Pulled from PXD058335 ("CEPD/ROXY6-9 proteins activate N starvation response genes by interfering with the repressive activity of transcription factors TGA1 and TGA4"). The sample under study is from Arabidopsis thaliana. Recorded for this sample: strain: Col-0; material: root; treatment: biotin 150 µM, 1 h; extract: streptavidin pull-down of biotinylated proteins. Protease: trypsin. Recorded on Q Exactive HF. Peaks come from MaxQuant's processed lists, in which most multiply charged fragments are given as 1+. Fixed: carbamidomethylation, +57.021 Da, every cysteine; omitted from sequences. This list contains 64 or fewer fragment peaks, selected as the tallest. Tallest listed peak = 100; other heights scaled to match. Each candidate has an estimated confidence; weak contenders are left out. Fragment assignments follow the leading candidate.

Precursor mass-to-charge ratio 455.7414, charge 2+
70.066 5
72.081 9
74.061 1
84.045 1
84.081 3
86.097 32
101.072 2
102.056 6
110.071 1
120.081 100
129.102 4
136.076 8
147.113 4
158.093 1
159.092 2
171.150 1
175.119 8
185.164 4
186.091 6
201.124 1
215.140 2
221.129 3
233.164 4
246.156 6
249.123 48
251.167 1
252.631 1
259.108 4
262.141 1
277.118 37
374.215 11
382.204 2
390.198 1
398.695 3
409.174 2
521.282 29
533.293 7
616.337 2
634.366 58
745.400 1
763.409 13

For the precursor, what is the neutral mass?
Computed: 909.468 Da. Method: (m/z − 1.00728) × 2.

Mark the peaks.
84.05 → imm. E-H2O
86.10 → imm. L/I
101.07 → imm. Q
102.06 → imm. E
120.08 → imm. F
158.09 → y1-NH3
175.12 → y1
246.16 → y2
249.12 → a2
252.63 → y4-NH3++
259.11 → b2-H2O
277.12 → b2
374.22 → y3
382.20 → y6++
390.20 → b3
521.28 → y4
634.37 → y5
745.40 → y6-H2O
763.41 → y6

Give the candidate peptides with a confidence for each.
FELFQAR 99%

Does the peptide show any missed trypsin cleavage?
Missed sites: 0.

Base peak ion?
m/z 120.081 represents imm. F, namely the immonium ion of phenylalanine.

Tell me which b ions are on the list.
b2 and b3.

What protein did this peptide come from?
T1N15.25 (Q9LP61), residues 515 to 521 (shared; other genes: 4).